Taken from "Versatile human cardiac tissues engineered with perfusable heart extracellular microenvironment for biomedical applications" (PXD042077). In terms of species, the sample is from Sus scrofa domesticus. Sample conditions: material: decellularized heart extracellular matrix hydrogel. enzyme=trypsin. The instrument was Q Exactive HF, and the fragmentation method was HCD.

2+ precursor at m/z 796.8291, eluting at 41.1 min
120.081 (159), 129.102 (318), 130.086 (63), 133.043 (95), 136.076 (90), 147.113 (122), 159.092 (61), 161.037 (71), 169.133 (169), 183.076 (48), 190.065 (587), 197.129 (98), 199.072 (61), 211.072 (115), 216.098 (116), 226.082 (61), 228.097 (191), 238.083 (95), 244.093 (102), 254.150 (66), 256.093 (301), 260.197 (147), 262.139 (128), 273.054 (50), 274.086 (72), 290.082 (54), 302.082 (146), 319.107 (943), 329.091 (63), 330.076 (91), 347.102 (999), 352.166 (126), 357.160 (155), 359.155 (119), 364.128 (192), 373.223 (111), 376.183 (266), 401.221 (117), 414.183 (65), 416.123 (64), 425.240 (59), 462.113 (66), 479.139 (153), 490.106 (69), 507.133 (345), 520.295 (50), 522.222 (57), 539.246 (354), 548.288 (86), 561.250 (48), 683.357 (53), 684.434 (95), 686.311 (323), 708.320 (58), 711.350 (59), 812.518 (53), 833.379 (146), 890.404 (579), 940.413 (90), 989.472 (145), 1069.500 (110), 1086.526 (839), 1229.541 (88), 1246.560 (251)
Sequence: [+57.0215]-C[+57.0215]EC[+57.0215]PVGFFYNDK 50%; C[+57.0215]E[+57.0215]C[+57.0215]PVGFFYNDK 25%; another sequence or form 25%
Positional isomers that this scan does not fully resolve.
Peak annotations (top candidate): 120.081 imm. F, 129.102 y1-H2O, 130.086 y1-NH3, 133.043 imm. C(cam), 136.076 imm. Y, 147.113 y1, 169.133 internal PV-CO, 190.065 a1, 197.129 internal PV, 254.150 internal PVG, 262.139 y2, 290.082 internal EC[+57.0215], 319.107 a2, 329.091 b2-H2O, 347.102 b2, 352.166 internal GFF, 357.160 internal C[+57.0215]PV, 359.155 y3-NH3, 376.183 y3, 401.221 internal PVGF, 414.183 internal C[+57.0215]PVG, 479.139 a3, 507.133 b3, 522.222 y4-NH3, 539.246 y4, 548.288 internal PVGFF, 686.311 y5, 711.350 internal PVGFFY, 833.379 y6, 890.404 y7, 989.472 y8, 1069.500 y9-NH3, 1086.526 y9, 1246.560 y10